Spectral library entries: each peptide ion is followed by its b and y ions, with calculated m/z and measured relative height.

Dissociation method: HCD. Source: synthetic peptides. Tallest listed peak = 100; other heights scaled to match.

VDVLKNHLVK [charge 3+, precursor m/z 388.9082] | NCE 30
147.11,100 <y1>
215.10,100 <b2>
246.18,45 <y2>
314.17,8 <b3>
359.27,20 <y3>
369.73,14 <y6^2+>
426.28,70 <y7^2+>
475.81,40 <y8^2+>
496.32,70 <y4>
533.32,66 <y9^2+>
738.46,99 <y6>
851.55,86 <y7>
919.54,17 <b8>

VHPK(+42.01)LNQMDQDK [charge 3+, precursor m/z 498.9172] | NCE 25
147.11,17 <y1>
237.13,50 <b2>
252.65,17 <b4^2+>
262.14,9 <y2>
309.19,7 <b5^2+>
318.64,5 <y5^2+>
366.21,33 <b6^2+>
382.67,7 <y6^2+>
390.20,14 <y3>
430.24,40 <b7^2+>
439.69,7 <y7^2+>
495.76,4 <b8^2+>
504.29,45 <b4>
505.23,100 <y4>
617.38,31 <b5>
629.81,42 <y10^2+>
636.27,73 <y5>
731.42,21 <b6>
764.32,23 <y6>
859.48,20 <b7>
878.37,11 <y7>

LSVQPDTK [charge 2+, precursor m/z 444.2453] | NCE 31
147.11,6 <y1>
201.12,22 <b2>
248.16,41 <y2>
344.19,3 <y6^2+>
363.19,4 <y3>
428.25,2 <b4>
460.24,100 <y4>
588.30,12 <y5>
687.37,33 <y6>
774.40,65 <y7>

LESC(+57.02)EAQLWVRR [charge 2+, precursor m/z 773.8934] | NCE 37
175.12,100 <y1>
243.13,68 <b2>
330.17,18 <b3>
331.22,8 <y2>
429.26,7 <y6^2+>
430.29,7 <y3>
464.78,45 <y7^2+>
490.20,6 <b4>
529.30,9 <y8^2+>
609.31,18 <y9^2+>
616.37,11 <y4>
619.24,5 <b5>
652.83,85 <y10^2+>
690.28,4 <b6>
717.35,20 <y11^2+>
729.45,8 <y5>
818.33,8 <b7>
857.51,5 <y6>
928.55,10 <y7>
1217.62,7 <y9>
1304.65,6 <y10>
1372.67,9 <b11>

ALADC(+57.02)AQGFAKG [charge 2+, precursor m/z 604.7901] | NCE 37
185.13,100 <b2>
204.13,32 <y2>
256.17,11 <b3>
275.17,24 <y3>
371.19,5 <b4>
422.24,11 <y4>
479.26,45 <y5>
607.32,14 <y6>
678.36,26 <y7>
838.39,24 <y8>
953.41,35 <y9>
1024.45,53 <y10>

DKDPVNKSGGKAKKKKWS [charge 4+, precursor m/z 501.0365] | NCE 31
244.13,13 <b2>
292.13,8 <y2>
359.16,38 <b3>
402.24,10 <y11^3+>
420.22,3 <y3>
438.28,5 <y7^2+>
442.73,3 <b8^2+>
444.94,5 <y12^3+>
456.21,5 <b4>
482.96,8 <y13^3+>
530.83,3 <y9^2+>
548.32,100 <y4>
555.28,10 <b5>
559.35,18 <y10^2+>
570.67,5 <b16^3+>
586.67,36 <y16^3+>
602.86,62 <y11^2+>
666.91,13 <y12^2+>
669.32,5 <b6>
676.41,15 <y5>
723.93,21 <y13^2+>
773.46,5 <y14^2+>

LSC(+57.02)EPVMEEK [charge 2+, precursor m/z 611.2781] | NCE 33
147.11,4 <y1>
201.12,15 <b2>
276.16,9 <y2>
361.15,4 <b3>
366.68,5 <y6^2+>
405.20,8 <y3>
490.20,3 <b4>
511.22,9 <y8^2+>
536.24,19 <y4>
554.74,3 <y9^2+>
587.25,2 <b5>
635.31,4 <y5>
732.36,100 <y6>
861.40,20 <y7>
1021.43,26 <y8>
1108.46,27 <y9>

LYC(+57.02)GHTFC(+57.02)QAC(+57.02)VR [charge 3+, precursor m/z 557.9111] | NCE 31
175.12,14 <y1>
274.19,5 <y2>
277.15,13 <b2>
397.18,4 <y6^2+>
434.22,17 <y3>
505.26,24 <y4>
589.76,28 <y9^2+>
618.27,14 <y10^2+>
631.27,1 <b5>
633.31,16 <y5>
698.29,100 <y11^2+>
732.31,2 <b6>
779.82,64 <y12^2+>
793.34,22 <y6>
879.38,2 <b7>
940.41,23 <y7>
1039.41,3 <b8>
1041.46,26 <y8>
1178.52,2 <y9>
1235.54,4 <y10>

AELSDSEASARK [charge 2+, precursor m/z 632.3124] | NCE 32
147.11,3 <y1>
201.09,100 <b2>
303.21,3 <y2>
314.17,19 <b3>
374.25,6 <y3>
374.70,6 <y7^2+>
401.20,8 <b4>
432.21,7 <y8^2+>
461.28,18 <y4>
475.73,28 <y9^2+>
516.23,3 <b5>
532.27,55 <y10^2+>
596.79,14 <y11^2+>
603.26,2 <b6>
661.36,20 <y6>
732.30,1 <b7>
748.39,50 <y7>
863.42,49 <y8>
950.45,99 <y9>
1063.54,41 <y10>
1117.51,3 <b11>
1192.58,1 <y11>

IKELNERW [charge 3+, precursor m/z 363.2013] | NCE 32
205.10,40 <y1>
242.19,17 <b2>
361.20,50 <y2>
371.23,40 <b3>
487.76,29 <y7^2+>
490.24,94 <y3>
604.28,59 <y4>
717.37,87 <y5>
846.41,100 <y6>

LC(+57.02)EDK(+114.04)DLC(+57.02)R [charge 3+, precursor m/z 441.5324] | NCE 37
175.12,43 <y1>
274.12,17 <b2>
335.15,57 <y2>
403.16,2 <b3>
448.23,83 <y3>
518.19,3 <b4>
563.26,100 <y4>
805.40,9 <y5>
920.43,13 <y6>
1049.47,4 <y7>